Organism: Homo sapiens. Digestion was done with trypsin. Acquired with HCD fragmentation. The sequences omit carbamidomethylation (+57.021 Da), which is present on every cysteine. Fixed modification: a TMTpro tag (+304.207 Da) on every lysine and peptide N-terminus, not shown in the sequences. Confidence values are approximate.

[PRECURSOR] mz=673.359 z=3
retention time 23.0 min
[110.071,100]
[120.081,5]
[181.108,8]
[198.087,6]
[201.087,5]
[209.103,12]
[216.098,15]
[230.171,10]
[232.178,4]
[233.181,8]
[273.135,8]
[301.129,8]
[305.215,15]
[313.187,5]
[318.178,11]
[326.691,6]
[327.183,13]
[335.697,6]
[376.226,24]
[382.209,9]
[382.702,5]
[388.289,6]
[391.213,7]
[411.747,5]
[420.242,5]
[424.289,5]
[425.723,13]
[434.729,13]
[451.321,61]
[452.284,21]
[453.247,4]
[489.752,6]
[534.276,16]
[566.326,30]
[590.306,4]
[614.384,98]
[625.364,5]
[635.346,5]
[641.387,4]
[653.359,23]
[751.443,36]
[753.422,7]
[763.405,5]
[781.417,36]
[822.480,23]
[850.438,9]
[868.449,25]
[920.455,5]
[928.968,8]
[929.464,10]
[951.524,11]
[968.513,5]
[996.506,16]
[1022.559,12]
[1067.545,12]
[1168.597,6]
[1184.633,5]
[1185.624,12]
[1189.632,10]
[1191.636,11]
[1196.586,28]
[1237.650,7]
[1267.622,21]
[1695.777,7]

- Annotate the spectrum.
  451.321 y1
614.384 y2
751.443 y3
376.226 y3(2+)
822.480 y4
411.747 y4(2+)
951.524 y5
1022.559 y6
1237.650 y8
452.284 b1
566.326 b2
653.359 b3
781.417 b4
868.449 b5
996.506 b6
1067.545 b7
1196.586 b8
1267.622 b9
635.346 b3-H2O
763.405 b4-H2O
850.438 b5-H2O
424.289 a1
625.364 a3
753.422 a4
968.513 a6
1168.597 a8
181.108 internal AH-CO
198.087 internal SQ-H2O
201.087 internal AE
209.103 internal AH
216.098 internal SQ
273.135 internal HY-CO
301.129 internal HY
110.071 immonium H
120.081 immonium F
305.215 cleaved tag

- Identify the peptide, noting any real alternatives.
  1. FNSQSQAEAHYK (99%)